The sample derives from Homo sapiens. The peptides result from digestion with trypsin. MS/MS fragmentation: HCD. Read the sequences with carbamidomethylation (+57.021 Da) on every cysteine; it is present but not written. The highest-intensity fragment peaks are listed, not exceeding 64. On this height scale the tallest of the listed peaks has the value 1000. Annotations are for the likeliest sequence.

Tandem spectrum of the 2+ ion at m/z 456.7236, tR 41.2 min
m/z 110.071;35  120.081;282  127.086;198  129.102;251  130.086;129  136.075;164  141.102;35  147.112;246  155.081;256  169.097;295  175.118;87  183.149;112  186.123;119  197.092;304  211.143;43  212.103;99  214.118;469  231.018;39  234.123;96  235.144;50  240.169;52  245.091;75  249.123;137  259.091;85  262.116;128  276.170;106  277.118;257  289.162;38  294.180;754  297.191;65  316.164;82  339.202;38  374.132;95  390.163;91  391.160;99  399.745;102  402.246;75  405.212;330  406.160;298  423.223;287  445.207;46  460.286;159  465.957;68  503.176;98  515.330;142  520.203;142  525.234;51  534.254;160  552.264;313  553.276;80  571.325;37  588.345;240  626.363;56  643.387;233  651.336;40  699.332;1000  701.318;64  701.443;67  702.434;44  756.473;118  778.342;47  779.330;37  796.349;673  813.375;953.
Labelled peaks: 120.08 Imm-F; 129.10 y1-H2O; 130.09 y1-NH3; 147.11 y1; 186.12 a2; 197.09 b2-NH3; 214.12 b2; 234.12 NF-CO internal; 249.12 FE-CO internal; 259.09 EE internal; 262.12 NF internal; 276.17 y2-H2O; 277.12 FE internal; 294.18 y2; 391.16 NFE internal; 405.21 y3-H2O; 406.16 FEE internal; 423.22 y3; 520.20 NFEE internal; 534.25 y4-H2O; 552.26 y4; 699.33 y5; 796.35 y6-NH3; 813.38 y6
Matches:
* VNFEEFK (0.99)
Modifications: none; Elemental formula: C43H61N9O13; Theoretical neutral mass: 911.4389 Da; Error: -6.8 ppm; Protein's organism: Homo sapiens; Order taken from the database: none